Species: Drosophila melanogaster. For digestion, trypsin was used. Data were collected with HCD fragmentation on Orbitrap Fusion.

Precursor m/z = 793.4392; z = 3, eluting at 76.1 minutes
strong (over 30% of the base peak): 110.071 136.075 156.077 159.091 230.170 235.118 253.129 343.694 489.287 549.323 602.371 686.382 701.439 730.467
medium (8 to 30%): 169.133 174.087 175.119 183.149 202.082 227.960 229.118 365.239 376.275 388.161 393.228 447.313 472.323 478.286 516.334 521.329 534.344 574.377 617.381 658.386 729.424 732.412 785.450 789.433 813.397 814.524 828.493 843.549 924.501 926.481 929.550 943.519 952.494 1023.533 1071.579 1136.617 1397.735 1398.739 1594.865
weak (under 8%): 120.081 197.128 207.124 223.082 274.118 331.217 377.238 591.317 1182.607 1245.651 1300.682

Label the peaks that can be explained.
* 110.07 = imm H
* 120.08 = imm F
* 175.12 = y1
* 230.17 = intact tag
* 343.69 = b4²⁺
* 377.24 = b1
* 393.23 = b5²⁺
* 472.32 = y4
* 478.29 = b2
* 521.33 = a3
* 549.32 = b3
* 591.32 = y10-H2O²⁺
* 658.39 = a4
* 686.38 = b4
* 729.42 = y6
* 785.45 = b5
* 828.49 = y7
* 943.52 = y8
* 1071.58 = y9
* 1182.61 = y10-NH3
* 1300.68 = y11
* 1397.74 = y12
* 1398.74 = y12 iso1

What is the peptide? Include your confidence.
[+229.1629]-FTAHVPVPTQQDVQEALLR (confidence 99%)

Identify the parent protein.
RE31520p (Dmel\CG9667, Q9VHV6), residues 239 to 257.

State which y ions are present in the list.
y1, y4, y6, y7, y8, y9, y11 and y12.